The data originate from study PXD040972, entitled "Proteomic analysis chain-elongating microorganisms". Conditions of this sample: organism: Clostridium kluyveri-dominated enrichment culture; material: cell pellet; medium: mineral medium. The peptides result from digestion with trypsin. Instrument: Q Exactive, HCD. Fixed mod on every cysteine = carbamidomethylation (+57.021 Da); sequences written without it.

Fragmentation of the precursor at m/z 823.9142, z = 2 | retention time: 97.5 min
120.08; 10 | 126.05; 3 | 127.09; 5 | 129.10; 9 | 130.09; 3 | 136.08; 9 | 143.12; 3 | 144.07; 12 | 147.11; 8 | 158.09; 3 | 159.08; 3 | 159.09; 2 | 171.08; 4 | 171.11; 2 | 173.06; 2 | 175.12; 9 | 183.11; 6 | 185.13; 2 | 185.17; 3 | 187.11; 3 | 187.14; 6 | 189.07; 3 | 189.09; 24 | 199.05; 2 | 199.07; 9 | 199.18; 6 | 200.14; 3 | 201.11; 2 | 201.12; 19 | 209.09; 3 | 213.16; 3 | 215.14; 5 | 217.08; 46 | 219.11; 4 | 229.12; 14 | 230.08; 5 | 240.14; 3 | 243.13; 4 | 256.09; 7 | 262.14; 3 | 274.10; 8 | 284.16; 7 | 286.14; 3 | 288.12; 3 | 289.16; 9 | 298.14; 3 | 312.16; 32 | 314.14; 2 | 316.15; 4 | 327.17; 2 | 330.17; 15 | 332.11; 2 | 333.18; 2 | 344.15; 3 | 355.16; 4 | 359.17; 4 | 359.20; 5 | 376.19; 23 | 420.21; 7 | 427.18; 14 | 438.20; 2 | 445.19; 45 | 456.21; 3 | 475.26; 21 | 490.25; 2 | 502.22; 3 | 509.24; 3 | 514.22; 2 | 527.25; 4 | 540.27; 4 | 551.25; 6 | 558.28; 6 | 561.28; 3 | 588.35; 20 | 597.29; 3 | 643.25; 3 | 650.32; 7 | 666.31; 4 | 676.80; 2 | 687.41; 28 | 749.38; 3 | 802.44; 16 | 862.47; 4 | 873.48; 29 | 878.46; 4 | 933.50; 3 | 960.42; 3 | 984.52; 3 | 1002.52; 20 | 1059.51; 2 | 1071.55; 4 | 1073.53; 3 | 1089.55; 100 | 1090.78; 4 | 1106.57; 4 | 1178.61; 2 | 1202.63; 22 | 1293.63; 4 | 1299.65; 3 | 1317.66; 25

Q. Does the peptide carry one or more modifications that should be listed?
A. The answer is no.

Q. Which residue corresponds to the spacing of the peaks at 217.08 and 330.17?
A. Here the gap is 113.09, a match for leucine or isoleucine (L/I) with its residue mass of 113.08.

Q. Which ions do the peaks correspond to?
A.
  175.12 y1 +R
  289.16 y3 +GG
  376.19 y4 +S
  475.26 y5 +V
  588.35 y6 +I
  687.41 y7 +V
  802.44 y8 +D
  873.48 y9 +A
  1002.52 y10 +E
  1089.55 y11 +S
  1202.63 y12 +I
  1317.66 y13 +D
  217.08 b2 +DT
  330.17 b3 +I
  445.19 b4 +D
  558.28 b5 +I
  960.42 b9
  158.09 y1-NH3
  359.17 y4-NH3
  984.52 y10-H2O
  1071.55 y11-H2O
  1299.65 y13-H2O
  199.07 b2-H2O
  312.16 b3-H2O
  427.18 b4-H2O
  540.27 b5-H2O
  189.09 a2
  183.11 int. IS-H2O
  185.17 int. VI-CO
  187.11 int. VS
  187.14 int. TI-CO
  201.12 int. IS
  213.16 int. VI
  215.14 int. TI
  229.12 int. ID
  286.14 int. ADV
  288.12 int. SEA
  298.14 int. DIS-H2O
  316.15 int. DIS

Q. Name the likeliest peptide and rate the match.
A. DTIDISEADVIVSGGR (prob. 99%)

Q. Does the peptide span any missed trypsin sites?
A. None present.

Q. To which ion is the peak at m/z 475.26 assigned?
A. The peak at m/z 475.26 is y5: the last 5 residues (VSGGR), charge 1+.